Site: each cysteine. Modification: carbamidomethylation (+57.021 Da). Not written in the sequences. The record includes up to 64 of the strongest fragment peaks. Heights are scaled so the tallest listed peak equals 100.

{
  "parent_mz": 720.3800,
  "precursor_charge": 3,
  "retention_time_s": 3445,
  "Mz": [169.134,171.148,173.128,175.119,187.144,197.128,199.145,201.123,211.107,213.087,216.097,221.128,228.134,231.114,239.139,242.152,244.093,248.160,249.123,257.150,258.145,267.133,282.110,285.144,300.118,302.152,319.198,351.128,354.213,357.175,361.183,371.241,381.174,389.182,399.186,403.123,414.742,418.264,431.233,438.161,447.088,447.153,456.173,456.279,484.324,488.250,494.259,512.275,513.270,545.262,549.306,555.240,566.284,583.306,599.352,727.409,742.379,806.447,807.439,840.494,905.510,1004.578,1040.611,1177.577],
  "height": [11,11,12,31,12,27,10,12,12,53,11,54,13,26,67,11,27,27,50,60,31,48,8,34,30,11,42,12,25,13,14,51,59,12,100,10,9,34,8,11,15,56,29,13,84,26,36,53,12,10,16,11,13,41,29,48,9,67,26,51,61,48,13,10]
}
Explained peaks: 248.16 y2, 319.20 y3, 418.26 y4, 549.31 y5, 806.45 y8, 905.51 y9, 1004.58 y10, 285.14 b2, 399.19 b3, 512.28 b4, 583.31 b5, 201.12 y4-17^2+, 267.13 b2-18, 381.17 b3-18, 494.26 b4-18, 566.28 b5-17, 257.15 a2, 171.15 VV-28 internal, 199.15 VV internal, 213.09 PD internal, 228.13 IN internal, 231.11 MV internal, 258.15 SGL internal, 282.11 PDS-18 internal, 300.12 PDS internal, 302.15 GLM internal, 389.18 SGLM internal
Possible peptides:
  (+42.01)-EINLAPDSSSVVVSGLMVATK	99%
Molecular formula: C93H159N23O33S; Calculated mass: 2158.1191 Da; Mass error: -0.4 ppm; Share of listed intensity explained: 51%; Protein: Fibronectin (FN1, P02751); Position in protein: 1858-1878

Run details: The sample under study is from Homo sapiens. The sample was digested using trypsin. Fragmented by HCD.